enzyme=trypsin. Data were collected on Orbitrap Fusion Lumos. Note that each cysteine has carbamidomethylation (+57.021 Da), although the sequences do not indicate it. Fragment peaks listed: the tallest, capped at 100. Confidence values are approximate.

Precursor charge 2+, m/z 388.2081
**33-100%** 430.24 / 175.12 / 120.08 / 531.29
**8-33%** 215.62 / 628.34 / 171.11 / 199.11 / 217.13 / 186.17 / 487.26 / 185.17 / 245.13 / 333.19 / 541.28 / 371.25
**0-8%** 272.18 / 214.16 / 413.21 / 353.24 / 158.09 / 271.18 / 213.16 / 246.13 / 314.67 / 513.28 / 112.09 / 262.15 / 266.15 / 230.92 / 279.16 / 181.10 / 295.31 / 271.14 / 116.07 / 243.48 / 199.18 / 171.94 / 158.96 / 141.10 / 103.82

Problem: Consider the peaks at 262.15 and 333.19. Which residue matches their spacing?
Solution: The gap equals 71.04 and corresponds to alanine (A), which has a residue mass of 71.04.

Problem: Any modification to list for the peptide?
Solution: No modification to report.

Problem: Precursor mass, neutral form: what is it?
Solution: Multiplying (m/z − 1.00728) by 2 gives a neutral mass of 774.402 Da.

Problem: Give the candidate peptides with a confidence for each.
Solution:
#1 FPTPASR | 0.99

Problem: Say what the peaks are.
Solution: imm. R-NH3 (112.09); imm. F (120.08); y1-NH3 (158.09); int. PT-CO (171.11); y1 (175.12); int. PT-H2O (181.10); int. PT (199.11); y4++ (215.62); a2 (217.13); b2 (245.13); y2 (262.15); y5++ (266.15); y6++ (314.67); y3 (333.19); y4-NH3 (413.21); y4 (430.24); y5-H2O (513.28); y5 (531.29); y6 (628.34)

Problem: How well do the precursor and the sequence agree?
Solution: Calculated m/z: 388.2085; error: -1.0 ppm.

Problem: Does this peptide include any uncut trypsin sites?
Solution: No site was missed.